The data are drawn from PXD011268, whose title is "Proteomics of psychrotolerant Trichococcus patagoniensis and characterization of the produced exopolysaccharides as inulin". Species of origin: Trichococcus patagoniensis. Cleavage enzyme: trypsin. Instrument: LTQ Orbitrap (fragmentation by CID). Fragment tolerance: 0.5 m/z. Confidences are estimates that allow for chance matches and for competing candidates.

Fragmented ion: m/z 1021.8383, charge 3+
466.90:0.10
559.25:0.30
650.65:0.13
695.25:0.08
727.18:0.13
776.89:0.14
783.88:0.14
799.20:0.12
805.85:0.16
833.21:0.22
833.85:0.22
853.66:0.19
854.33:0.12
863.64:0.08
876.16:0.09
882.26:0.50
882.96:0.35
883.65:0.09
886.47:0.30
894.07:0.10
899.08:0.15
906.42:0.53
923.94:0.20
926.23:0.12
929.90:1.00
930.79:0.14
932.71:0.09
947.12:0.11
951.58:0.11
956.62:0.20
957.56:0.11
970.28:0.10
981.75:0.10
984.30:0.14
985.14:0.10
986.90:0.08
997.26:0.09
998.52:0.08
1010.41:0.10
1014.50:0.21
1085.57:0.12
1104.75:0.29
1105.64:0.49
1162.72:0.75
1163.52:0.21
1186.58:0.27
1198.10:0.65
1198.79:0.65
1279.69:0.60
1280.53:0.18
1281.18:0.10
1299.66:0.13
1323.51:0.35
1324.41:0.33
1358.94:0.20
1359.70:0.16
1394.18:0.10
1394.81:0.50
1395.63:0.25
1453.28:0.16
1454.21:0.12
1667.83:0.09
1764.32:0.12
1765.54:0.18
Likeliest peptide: IYAASYADC[Carbamidomethyl]HDADIVVLTAGAAQKPGETR
Certainty: confident, 99%
Mods: carbamidomethylation on C9; Mass error: +5.3 ppm; Intensity explained: 55%; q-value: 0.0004; Protein: L-lactate dehydrogenase (ldh, A0A2T5IPC0); Residues: 66-94; Order not fixed by the main ion series: D8-H10, G20-A21, A22-K24, P25-E27, T28-R29
Explained peaks: 559.25: y5; 727.18: b13(2+); 783.88: b14(2+); 799.20: y23(3+); 805.85: y16(2+); 833.85: b15(2+); 853.66: y24(3+); 863.64: y17(2+); 882.96: b16(2+); 886.47: y8; 899.08: y18(2+); 906.42: y26(3+); 929.90: y27(3+); 956.62: y19(2+); 984.30: y28(3+); 1014.50: y10; 1085.57: y11; 1162.72: y22(2+); 1186.58: y12; 1198.10: y23(2+); 1279.69: y24(2+); 1299.66: y13; 1323.51: y25(2+); 1358.94: y26(2+); 1394.18: y27(2+); 1394.81: b27(2+)